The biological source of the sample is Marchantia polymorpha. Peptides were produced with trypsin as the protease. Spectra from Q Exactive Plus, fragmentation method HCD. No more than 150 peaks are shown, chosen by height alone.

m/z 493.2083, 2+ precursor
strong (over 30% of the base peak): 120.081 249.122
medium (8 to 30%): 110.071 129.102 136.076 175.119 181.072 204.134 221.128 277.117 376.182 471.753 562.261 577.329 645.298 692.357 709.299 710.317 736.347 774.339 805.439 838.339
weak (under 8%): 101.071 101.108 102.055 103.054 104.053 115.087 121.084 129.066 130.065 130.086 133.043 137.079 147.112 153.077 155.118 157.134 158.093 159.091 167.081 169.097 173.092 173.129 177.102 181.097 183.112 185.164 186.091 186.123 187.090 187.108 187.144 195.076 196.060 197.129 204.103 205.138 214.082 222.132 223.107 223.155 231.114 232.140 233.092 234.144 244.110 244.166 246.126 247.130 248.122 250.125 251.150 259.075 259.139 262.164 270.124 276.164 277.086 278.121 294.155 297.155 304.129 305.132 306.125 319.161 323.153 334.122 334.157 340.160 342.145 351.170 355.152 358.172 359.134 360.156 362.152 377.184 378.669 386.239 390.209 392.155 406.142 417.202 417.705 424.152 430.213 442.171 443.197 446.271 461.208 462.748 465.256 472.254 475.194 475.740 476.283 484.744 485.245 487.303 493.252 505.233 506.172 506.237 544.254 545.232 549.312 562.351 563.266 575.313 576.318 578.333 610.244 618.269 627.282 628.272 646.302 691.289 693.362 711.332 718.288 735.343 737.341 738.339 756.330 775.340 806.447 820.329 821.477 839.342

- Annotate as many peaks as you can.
  147.112 (y1), 204.134 (y2), 319.161 (y3), 376.182 (y4), 562.261 (y5), 709.299 (y6), 355.152 (y6²⁺), 838.339 (y7), 277.117 (b2), 424.152 (b3), 129.102 (y1-H2O), 130.086 (y1-NH3), 186.123 (y2-H2O), 187.108 (y2-NH3), 358.172 (y4-H2O), 544.254 (y5-H2O), 545.232 (y5-NH3), 645.298 (y6-CH4SO), 691.289 (y6-H2O), 323.153 (y6-CH4SO²⁺), 774.339 (y7-CH4SO), 820.329 (y7-H2O), 360.156 (b3-CH4SO), 406.142 (b3-H2O), 249.122 (a2), 461.208 (p-CH4SO²⁺), 259.075 (internal EM(ox)-H2O), 277.086 (internal EM(ox)), 306.125 (internal M(ox)W-CO), 334.122 (internal M(ox)W), 359.134 (internal WGD), 506.172 (internal M(ox)WGD), 101.108 (imm K), 102.055 (imm E), 104.053 (imm M), 120.081 (imm F), 159.091 (imm W), 121.084 (imm F iso1), 205.138 (y2 iso1), 250.125 (a2 iso1), 278.121 (b2 iso1), 377.184 (y4 iso1), 563.266 (y5 iso1), 646.302 (y6-CH4SO iso1), 775.340 (y7-CH4SO iso1), 839.342 (y7 iso1)

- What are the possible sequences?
  FEM(ox)WGDGK 99%

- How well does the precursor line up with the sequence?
  The expected m/z is 493.2078, making the error +0.9 ppm.

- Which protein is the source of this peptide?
  NAD-dependent epimerase/dehydratase domain-containing protein (AXG93_464s1100, A0A176WQI7), residues 235 to 242.

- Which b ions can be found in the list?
  b2 and b3.